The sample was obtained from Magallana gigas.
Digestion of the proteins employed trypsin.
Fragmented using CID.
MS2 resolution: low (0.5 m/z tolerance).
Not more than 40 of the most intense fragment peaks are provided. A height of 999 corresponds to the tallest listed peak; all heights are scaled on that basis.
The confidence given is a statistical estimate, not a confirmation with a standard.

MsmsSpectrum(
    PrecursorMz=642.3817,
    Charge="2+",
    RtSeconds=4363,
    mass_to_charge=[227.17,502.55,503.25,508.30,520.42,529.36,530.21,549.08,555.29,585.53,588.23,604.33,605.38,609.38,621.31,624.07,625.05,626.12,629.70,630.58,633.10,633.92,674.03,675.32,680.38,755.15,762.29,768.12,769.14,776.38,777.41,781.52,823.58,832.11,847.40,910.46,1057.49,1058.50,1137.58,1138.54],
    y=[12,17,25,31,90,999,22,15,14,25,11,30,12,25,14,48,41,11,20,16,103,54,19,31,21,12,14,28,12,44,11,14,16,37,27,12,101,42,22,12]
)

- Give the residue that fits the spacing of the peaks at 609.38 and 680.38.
  The gap is 71.00, which matches alanine (A), residue mass 71.04.

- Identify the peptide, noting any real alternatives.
  #1 ILPLATATEQVK | 99%

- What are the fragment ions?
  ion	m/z
b2	227.17
y4	503.25
b5	508.30
y10-H2O++	520.42
y10++	529.36
y5	604.33
y5 13C	605.38
b6	609.38
prec-H2O++	633.10
y6	675.32
b7	680.38
y7	776.38
y7 13C	777.41
y8	847.40
b9	910.46
y10	1057.49
y10 13C	1058.50
b11	1137.58
b11 13C	1138.54